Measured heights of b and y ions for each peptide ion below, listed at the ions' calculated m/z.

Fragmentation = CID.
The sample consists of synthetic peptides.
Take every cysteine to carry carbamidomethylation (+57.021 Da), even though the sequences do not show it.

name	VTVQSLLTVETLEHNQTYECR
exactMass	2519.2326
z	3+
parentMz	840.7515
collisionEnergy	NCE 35
mass  Relative intensity  ion
1047.002  100  y17 2+
946.944  94  y15 2+
1003.486  60  y16 2+
1160.566  57  y19 2+
1111.031  56  y18 2+
890.402  42  y14 2+
741.451  14  b7
790.344  11  y12 2+
1211.089  8  y20 2+
628.366  5  b6
428.250  4  b4
515.282  4  b5
775.925  4  b14 2+
832.946  4  b15 2+
1093.552  4  b19 2+
675.299  3  y10 2+
725.823  3  y11 2+
970.405  3  y7
1107.464  3  y8
464.192  2  y3
554.235  2  y8 2+
618.757  2  y9 2+
627.255  2  y4
728.303  2  y5
1070.609  2  b10
335.150  1  y2
856.362  1  y6
941.567  1  b9
1173.568  1  b20 2+
1236.506  1  y9

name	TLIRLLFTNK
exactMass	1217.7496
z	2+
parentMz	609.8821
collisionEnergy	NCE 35
mass  Relative intensity  ion
710.492  100  b6
857.561  95  b7
958.608  63  b8
1072.651  59  b9
509.272  56  y4
597.408  27  b5
362.203  26  y3
502.816  20  y8 2+
261.156  19  y2
891.541  17  y7
559.358  16  y9 2+
484.324  15  b4
1004.625  15  y8
735.440  14  y6
311.682  9  y5 2+
446.274  9  y7 2+
215.139  8  b2
622.356  8  y5
429.284  7  b7 2+
328.223  4  b3
368.224  2  y6 2+
1117.709  2  y9

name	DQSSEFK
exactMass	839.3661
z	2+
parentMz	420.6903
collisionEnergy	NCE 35
mass  Relative intensity  ion
597.288  100  y5
244.093  41  b2
294.181  16  y2
510.256  13  y4
331.125  5  b3
547.199  5  b5
147.113  4  y1
694.268  4  b6
363.177  2  y6 2+

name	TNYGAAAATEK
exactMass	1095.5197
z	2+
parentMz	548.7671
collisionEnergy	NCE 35
mass  Relative intensity  ion
881.436  100  y9
718.373  88  y8
590.314  51  y6
216.098  35  b2
519.277  26  y5
379.161  24  b3
661.352  22  y7
448.240  17  y4
377.203  11  y3
507.220  10  b5
441.222  9  y9 2+
578.257  5  b6
720.331  5  b8
436.183  4  b4
498.243  4  y10 2+
649.294  4  b7
276.155  2  y2
821.379  1  b9
950.421  1  b10

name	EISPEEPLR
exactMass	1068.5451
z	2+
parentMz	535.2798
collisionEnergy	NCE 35
mass  Relative intensity  ion
370.701  100  y6 2+
385.256  71  y3
414.217  47  y7 2+
740.394  31  y6
827.426  31  y7
514.298  14  y4
243.134  6  b2
330.166  5  b3
643.341  4  y5
175.119  2  y1
685.304  2  b6

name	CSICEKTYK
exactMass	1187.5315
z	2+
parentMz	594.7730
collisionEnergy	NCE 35
mass  Relative intensity  ion
828.392  100  y6
941.476  54  y7
1042.433  46  b8
539.319  38  y4
411.224  31  y3
514.758  31  y8 2+
668.361  27  y5
361.154  23  b3
521.185  23  b4
248.070  19  b2
471.242  19  y7 2+
650.227  19  b5
310.176  15  y2
521.720  15  b8 2+
879.370  15  b7
414.700  12  y6 2+
778.322  12  b6
1028.508  8  y8

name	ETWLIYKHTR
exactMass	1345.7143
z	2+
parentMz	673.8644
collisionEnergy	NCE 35
mass  Relative intensity  ion
704.384  100  y5
817.468  66  y6
558.819  46  y8 2+
413.226  44  y3
541.320  34  y4
930.552  25  y7
643.345  21  b5
530.261  17  b4
609.343  16  y9 2+
417.177  14  b3
276.167  8  y2
465.780  8  y7 2+
806.408  6  b6
1116.631  5  y8
1172.610  5  b9
409.238  3  y6 2+
467.755  2  b7 2+
934.503  2  b7
352.696  1  y5 2+
586.809  1  b9 2+
1071.562  1  b8

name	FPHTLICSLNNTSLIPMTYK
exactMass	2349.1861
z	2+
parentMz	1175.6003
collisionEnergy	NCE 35
mass  Relative intensity  ion
1053.565  100  y9
639.317  59  y5
1711.884  50  b15
1641.797  10  y14
752.401  7  y6
1281.651  6  y11
1598.800  6  b14
1481.767  5  y13
1754.882  5  y15
952.517  4  y8
1069.550  4  b9
411.224  3  y3
641.329  3  y11 2+
709.403  3  b6
1867.966  3  y16
1969.013  3  y17
865.485  2  y7
869.434  2  b7
956.466  2  b8
1102.548  2  b19 2+
1167.608  2  y10
1297.636  2  b11
1394.735  2  y12
1398.683  2  b12
1485.715  2  b13
1939.977  2  b17
596.319  1  b5

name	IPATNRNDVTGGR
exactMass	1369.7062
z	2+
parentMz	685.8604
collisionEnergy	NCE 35
mass  Relative intensity  ion
882.443  100  b8
489.278  91  y5
629.318  17  y12 2+
580.792  12  y11 2+
390.210  9  y4
653.373  9  b6
718.348  9  y7
604.305  8  y6
981.511  8  b9
1196.602  8  b12
545.273  5  y10 2+
289.162  4  y3
767.416  4  b7
1082.559  4  b10
494.750  3  y9 2+
598.805  3  b12 2+
437.728  1  y8 2+
441.725  1  b8 2+
497.272  1  b5
1139.580  1  b11